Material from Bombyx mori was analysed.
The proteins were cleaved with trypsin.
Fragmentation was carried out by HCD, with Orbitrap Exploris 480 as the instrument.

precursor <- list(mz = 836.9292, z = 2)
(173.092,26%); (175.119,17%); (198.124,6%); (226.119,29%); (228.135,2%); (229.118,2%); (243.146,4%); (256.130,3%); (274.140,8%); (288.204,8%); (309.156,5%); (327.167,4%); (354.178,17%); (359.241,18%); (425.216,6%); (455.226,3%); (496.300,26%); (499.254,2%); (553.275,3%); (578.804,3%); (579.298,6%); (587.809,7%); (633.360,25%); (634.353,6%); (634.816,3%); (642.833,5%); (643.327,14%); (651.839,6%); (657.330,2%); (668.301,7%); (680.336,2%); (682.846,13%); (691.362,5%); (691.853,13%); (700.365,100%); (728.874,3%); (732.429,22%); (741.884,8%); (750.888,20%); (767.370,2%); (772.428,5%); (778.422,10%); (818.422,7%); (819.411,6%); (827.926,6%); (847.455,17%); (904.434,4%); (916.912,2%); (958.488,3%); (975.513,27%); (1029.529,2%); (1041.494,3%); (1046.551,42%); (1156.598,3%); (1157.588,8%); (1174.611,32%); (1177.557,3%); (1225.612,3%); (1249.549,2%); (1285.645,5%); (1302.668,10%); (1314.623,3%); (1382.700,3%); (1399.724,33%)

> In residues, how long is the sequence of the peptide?
A total of 15 residues.

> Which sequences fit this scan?
TATPQQAQDVHHALR (99%)

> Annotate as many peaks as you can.
* 175.119 = y1 +R
* 288.204 = y2 +L
* 359.241 = y3 +A
* 496.300 = y4 +H
* 633.360 = y5 +H
* 732.429 = y6 +V
* 847.455 = y7 +D
* 975.513 = y8 +Q
* 1046.551 = y9 +A
* 1174.611 = y10 +Q
* 587.809 = y10^2
* 1302.668 = y11 +Q
* 651.839 = y11^2
* 1399.724 = y12 +P
* 700.365 = y12^2
* 750.888 = y13^2 +T
* 173.092 = b2 +TA
* 274.140 = b3 +T
* 499.254 = b5 +PQ
* 1177.557 = b11
* 1314.623 = b12 +H
* 958.488 = y8-NH3
* 1029.529 = y9-NH3
* 1156.598 = y10-H2O
* 1157.588 = y10-NH3
* 578.804 = y10-H2O^2
* 579.298 = y10-NH3^2
* 1285.645 = y11-NH3
* 642.833 = y11-H2O^2
* 643.327 = y11-NH3^2
* 1382.700 = y12-NH3
* 691.362 = y12-H2O^2
* 691.853 = y12-NH3^2
* 741.884 = y13-H2O^2
* 256.130 = b3-H2O
* 680.336 = b7-H2O
* 827.926 = prec-H2O^2
* 198.124 = PQ-CO internal
* 226.119 = PQ internal
* 309.156 = TPQ-H2O internal
* 327.167 = TPQ internal
* 354.178 = PQQ internal
* 425.216 = PQQA internal
* 455.226 = TPQQ internal
* 553.275 = PQQAQ internal
* 668.301 = PQQAQD internal

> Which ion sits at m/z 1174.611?
Peak m/z 1174.611 -> y10: the last 10 residues (QAQDVHHALR), charge 1+.

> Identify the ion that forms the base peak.
m/z 700.365 corresponds to y12^2, i.e. the last 12 residues (PQQAQDVHHALR), charge 2+.

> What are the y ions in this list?
y1, y2, y3, y4, y5, y6, y7, y8, y9, y10, y11, y12 and y13.

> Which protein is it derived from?
Triosephosphate isomerase (Tpi, P82204), residues 175 to 189.